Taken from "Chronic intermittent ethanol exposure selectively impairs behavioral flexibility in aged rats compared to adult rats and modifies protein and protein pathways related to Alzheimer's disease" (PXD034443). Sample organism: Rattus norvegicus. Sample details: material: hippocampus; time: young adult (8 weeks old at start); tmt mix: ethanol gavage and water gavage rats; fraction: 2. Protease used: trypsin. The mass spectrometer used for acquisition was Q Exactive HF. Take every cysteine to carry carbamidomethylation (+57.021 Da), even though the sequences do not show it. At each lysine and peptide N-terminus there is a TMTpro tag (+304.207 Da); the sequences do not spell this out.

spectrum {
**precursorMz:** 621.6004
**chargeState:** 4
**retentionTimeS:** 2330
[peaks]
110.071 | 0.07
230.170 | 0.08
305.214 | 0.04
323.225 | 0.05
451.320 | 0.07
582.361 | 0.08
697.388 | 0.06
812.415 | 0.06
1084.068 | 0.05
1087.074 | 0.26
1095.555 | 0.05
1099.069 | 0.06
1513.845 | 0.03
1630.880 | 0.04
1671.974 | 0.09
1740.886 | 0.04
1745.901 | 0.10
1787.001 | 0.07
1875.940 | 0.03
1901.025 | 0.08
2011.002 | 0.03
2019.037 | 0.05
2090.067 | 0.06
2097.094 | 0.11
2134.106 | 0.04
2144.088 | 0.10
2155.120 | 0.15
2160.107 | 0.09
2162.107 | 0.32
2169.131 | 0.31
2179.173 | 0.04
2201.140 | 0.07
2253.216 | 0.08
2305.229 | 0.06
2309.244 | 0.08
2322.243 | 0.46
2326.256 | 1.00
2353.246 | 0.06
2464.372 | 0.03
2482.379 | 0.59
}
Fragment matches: 305.214 (cleaved tag), 451.320 (y1), 582.361 (y2), 697.388 (y3), 812.415 (y4), 1671.974 (b6), 1787.001 (b7)
Top candidate: KKEEEDDDMK (strong)
Modifications: only the fixed ones; Calculated mass: 2482.3731 Da; Error: -0.3 ppm; Explained intensity: 9%; Bonds covered: 4 of 9; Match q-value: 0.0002; Residues whose order the peaks leave open: K1-D6